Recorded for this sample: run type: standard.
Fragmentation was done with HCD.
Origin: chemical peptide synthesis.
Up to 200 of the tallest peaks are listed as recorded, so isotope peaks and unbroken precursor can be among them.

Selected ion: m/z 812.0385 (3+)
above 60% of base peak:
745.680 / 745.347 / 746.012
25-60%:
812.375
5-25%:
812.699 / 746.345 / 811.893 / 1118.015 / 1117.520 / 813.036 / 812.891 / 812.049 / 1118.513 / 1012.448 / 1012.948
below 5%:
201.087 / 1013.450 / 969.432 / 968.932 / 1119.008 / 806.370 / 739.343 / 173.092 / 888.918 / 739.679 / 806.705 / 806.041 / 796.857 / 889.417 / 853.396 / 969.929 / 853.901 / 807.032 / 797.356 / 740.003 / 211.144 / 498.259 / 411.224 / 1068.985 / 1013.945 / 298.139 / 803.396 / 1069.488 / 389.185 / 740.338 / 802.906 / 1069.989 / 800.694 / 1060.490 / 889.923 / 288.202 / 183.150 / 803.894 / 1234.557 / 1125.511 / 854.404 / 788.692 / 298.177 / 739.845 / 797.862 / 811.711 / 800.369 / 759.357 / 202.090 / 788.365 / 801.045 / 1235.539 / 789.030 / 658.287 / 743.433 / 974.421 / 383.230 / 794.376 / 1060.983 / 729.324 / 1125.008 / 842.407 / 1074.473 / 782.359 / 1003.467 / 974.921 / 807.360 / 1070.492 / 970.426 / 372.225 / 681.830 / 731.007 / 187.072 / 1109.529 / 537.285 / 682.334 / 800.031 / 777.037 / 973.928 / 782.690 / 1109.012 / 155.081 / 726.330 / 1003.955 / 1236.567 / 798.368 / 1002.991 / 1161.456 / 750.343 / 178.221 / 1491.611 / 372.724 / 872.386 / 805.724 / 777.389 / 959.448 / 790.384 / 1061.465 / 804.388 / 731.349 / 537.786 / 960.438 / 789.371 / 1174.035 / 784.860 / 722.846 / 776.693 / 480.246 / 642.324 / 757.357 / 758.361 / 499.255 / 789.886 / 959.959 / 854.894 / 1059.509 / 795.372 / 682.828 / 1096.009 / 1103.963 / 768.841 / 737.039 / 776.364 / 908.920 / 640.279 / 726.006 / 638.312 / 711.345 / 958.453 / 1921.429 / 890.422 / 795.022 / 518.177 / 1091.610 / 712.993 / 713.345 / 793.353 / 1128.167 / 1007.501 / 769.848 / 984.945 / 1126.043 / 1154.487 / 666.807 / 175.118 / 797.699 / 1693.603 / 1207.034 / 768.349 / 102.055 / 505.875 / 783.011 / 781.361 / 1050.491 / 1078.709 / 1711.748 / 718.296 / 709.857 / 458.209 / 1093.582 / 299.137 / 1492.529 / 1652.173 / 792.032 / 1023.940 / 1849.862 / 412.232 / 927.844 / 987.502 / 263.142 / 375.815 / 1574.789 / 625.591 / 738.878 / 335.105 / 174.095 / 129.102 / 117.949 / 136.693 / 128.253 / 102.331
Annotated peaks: 175.118 (y1 +R); 288.202 (y2 +I); 743.433 (y6); 372.225 (y6++); 537.285 (y9++ +SQD); 638.312 (y11++ +SD); 681.830 (y12++ +S); 739.343 (y13++ +D); 796.857 (y14++ +D); 853.396 (y15++ +L); 888.918 (y16++ +A); 968.932 (y17++ +C(+57.02)); 1012.448 (y18++ +S); 1068.985 (y19++ +L); 712.993 (y19+++); 1117.520 (y20++ +P); 745.347 (y20+++); 788.365 (y21+++ +E); 201.087 (b2 +AE); 298.139 (b3 +P); 411.224 (b4 +L); 498.259 (b5 +S); 658.287 (b6 +C(+57.02)); 729.324 (b7 +A); 842.407 (b8 +L); 1109.012 (y20-NH3++); 480.246 (b5-H2O); 640.279 (b6-H2O); 173.092 (a2); 383.230 (a4); 806.041 (p-H2O+++); 298.177 (internal-PLS); 458.209 (internal-PLSC(+57.02)); 642.324 (internal-PLSC(+57.02)AL); 102.055 (imm E); 174.095 (a2 iso1); 202.090 (b2 iso1); 372.724 (y6++ iso1); 537.786 (y9++ iso1); 682.334 (y12++ iso1); 739.845 (y13++ iso1); 745.680 (y20+++ iso1); 746.012 (y20+++ iso2); 746.345 (y20+++ iso3); 797.356 (y14++ iso1); 797.862 (y14++ iso2); 798.368 (y14++ iso3); 806.370 (p-H2O+++ iso1); 806.705 (p-H2O+++ iso2); 807.032 (p-H2O+++ iso3); 853.901 (y15++ iso1); 854.404 (y15++ iso2); 889.417 (y16++ iso1); 889.923 (y16++ iso2); 890.422 (y16++ iso3); 969.432 (y17++ iso1); 969.929 (y17++ iso2); 970.426 (y17++ iso3); 1012.948 (y18++ iso1); 1013.450 (y18++ iso2); 1013.945 (y18++ iso3); 1069.488 (y19++ iso1); 1069.989 (y19++ iso2); 1070.492 (y19++ iso3); 1118.015 (y20++ iso1); 1118.513 (y20++ iso2); 1119.008 (y20++ iso3)
Putative peptide: AEPLSC(+57.02)ALDDSSDSQDPTKEIR - 90%
Explained intensity: 72%
Cleavages seen: 15 of 21
Observed mass: 2433.094 Da